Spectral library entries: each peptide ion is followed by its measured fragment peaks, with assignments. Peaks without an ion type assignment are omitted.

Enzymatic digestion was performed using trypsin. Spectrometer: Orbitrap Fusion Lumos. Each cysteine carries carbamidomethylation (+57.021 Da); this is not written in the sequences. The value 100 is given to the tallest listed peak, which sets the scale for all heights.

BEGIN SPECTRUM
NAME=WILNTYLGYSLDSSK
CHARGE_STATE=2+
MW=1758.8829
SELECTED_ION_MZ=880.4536
mass/charge	RA	assignment
147.112	19	y1
159.091	28	imm. W
234.146	7	y2
272.175	100	a2
300.170	26	b2
311.171	12	int LNT-H2O
321.176	14	y3
329.181	9	int LNT
413.252	7	b3
436.203	13	y4
549.283	9	y5
636.320	24	y6
799.378	11	y7
856.404	44	y8
969.486	28	y9
1132.555	17	y10
1133.556	17	y10 iso1
1233.603	11	y11
1234.602	13	y11 iso1
1347.634	16	y12
1460.723	12	y13
1461.733	15	y13 iso1
END SPECTRUM
Confidence in the match: very high, 99%

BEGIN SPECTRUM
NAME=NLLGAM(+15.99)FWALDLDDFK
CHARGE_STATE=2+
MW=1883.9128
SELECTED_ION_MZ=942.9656
mass/charge	RA	assignment
159.092	38	imm. W
200.139	100	a2
228.134	46	b2
242.150	16	int LGA
294.182	35	y2
341.219	23	b3
524.236	22	y4
637.319	43	y5
752.346	30	y6
865.438	17	y7
936.472	23	y8
END SPECTRUM
Confidence in the match: very high, 99%